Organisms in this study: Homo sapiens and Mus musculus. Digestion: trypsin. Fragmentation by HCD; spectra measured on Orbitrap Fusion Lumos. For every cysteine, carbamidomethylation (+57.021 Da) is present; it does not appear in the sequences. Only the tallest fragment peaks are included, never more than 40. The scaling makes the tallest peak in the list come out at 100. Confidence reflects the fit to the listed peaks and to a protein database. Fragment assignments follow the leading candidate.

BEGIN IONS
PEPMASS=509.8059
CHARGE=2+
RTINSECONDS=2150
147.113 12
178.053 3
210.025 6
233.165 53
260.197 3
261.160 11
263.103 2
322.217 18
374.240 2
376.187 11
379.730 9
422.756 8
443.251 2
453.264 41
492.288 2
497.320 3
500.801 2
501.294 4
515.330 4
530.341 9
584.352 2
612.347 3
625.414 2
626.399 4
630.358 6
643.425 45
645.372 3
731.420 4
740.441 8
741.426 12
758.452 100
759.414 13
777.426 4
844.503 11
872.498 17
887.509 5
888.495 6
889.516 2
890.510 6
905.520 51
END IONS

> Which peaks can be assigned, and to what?
- 147.11: y1
- 260.20: y2
- 374.24: y3
- 530.34: y4
- 643.43: y5
- 322.22: y5++
- 758.45: y6
- 379.73: y6++
- 905.52: y7
- 453.26: y7++
- 261.16: b2
- 376.19: b3
- 645.37: b5
- 759.41: b6
- 872.50: b7
- 626.40: y5-NH3
- 740.44: y6-H2O
- 741.43: y6-NH3
- 887.51: y7-H2O
- 888.50: y7-NH3
- 233.17: a2
- 731.42: a6
- 844.50: a7
- 500.80: precursor-H2O++
- 501.29: precursor-NH3++
- 263.10: internal FD
- 497.32: internal IRNL

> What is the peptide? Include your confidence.
LFDIRNLK
Match probability: 0.99

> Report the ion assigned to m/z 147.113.
What appears at m/z 147.113 is y1, namely the last residue (K), charge 1+.

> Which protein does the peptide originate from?
pre-mRNA 3' end processing protein WDR33 (WDR33, Q9C0J8, Homo sapiens), residues 314 to 321 (shared; other genes: 1).